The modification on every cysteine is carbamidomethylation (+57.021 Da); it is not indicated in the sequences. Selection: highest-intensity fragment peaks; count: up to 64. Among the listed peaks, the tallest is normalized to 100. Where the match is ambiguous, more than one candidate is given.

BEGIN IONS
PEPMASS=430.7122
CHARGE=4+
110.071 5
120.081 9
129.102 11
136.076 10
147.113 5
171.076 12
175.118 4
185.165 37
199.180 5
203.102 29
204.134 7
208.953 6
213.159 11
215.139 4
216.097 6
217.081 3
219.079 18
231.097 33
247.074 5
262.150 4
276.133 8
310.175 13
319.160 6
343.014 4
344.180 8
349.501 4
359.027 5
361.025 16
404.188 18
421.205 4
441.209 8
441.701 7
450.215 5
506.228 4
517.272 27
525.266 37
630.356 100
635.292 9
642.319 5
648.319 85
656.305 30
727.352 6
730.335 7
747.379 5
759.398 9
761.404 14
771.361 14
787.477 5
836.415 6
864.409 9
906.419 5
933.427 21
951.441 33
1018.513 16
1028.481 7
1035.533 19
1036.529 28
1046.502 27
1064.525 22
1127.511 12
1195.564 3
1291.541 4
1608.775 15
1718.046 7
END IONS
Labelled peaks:
| m/z | ion |
|---|---|
| 110.071 | immonium H |
| 120.081 | immonium F |
| 129.102 | y1-H2O |
| 136.076 | immonium Y |
| 147.113 | y1 |
| 310.175 | y2 |
| 421.205 | y3-NH3 |
| 525.266 | y4 |
| 656.305 | y5 |
| 727.352 | b6 |
| 730.335 | y12-H2O^2 |
| 836.415 | a7 |
| 864.409 | b7 |
| 933.427 | b8-H2O |
| 951.441 | b8 |
| 1036.529 | a9 |
| 1064.525 | b9 |
| 1195.564 | b10 |
Peptide: NKAEFHHSIMSQYK - very high
Modifications: none; Calculated monoisotopic mass: 1718.8199 Da; Precursor mass error: -0.1 ppm; Explained intensity: 28%; Cleavages seen: 7 of 13; Source protein: Desmoglein-1 (DSG1, Q02413); Organism: Homo sapiens

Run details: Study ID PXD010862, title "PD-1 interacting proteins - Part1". This one is from Mus musculus. Conditions of this sample: material: CD4+ effector T cells; extract: Strep-Tactin affinity purification of PD-1 complexes. The peptides come from proteins digested with trypsin. Spectra from Orbitrap Fusion Lumos. These are deconvoluted peaks, so an ion of higher charge, the precursor included, can appear at its 1+ m/z.